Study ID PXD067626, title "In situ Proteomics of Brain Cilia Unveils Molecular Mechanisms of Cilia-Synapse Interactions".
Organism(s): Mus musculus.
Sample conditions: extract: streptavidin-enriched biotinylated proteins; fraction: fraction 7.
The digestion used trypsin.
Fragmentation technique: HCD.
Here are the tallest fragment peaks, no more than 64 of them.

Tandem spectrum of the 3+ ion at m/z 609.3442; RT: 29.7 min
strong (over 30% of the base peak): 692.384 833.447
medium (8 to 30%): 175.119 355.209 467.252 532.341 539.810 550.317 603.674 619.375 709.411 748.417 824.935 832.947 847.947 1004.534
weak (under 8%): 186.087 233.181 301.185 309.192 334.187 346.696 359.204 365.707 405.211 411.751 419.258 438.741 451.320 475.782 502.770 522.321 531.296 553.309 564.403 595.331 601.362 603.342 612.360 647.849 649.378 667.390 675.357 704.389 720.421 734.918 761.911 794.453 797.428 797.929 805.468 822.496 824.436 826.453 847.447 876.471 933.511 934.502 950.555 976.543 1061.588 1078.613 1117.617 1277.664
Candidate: (+304.21)-NLSEQGALPPRPSR, 0.99
Mods: a TMTpro tag on the N-terminus
Formula: C72[13C]7H133N23[15N]2O24
Share of listed intensity explained: 49%
Bond coverage: 10 of 13
Source protein: Cullin-9 (Cul9, Q80TT8)
Position in protein: 322-335
Species: Mus musculus
Order not shown by the fragments: G6-A7, P10-R11, P12-S13
Marked peaks: 175.12 (y1) | 186.09 (internal QG) | 346.70 (y6-NH3²⁺) | 355.21 (y6²⁺) | 359.20 (y3) | 411.75 (y7²⁺) | 419.26 (b1) | 475.78 (y9²⁺) | 531.30 (y10-NH3²⁺) | 532.34 (b2) | 539.81 (y10²⁺) | 595.33 (y5-NH3) | 601.36 (b3-H2O) | 603.34 (precursor-H2O³⁺) | 603.67 (precursor-NH3³⁺) | 612.36 (y5) | 619.38 (b3) | 647.85 (y12²⁺) | 692.38 (y6-NH3) | 704.39 (y13²⁺) | 709.41 (y6) | 720.42 (a4) | 748.42 (b4) | 805.47 (y7-NH3) | 822.50 (y7) | 826.45 (b13²⁺) | 876.47 (b5) | 950.56 (y9) | 976.54 (a7) | 1004.53 (b7) | 1061.59 (y10-NH3) | 1078.61 (y10) | 1117.62 (b8) | 1277.66 (y12-NH3)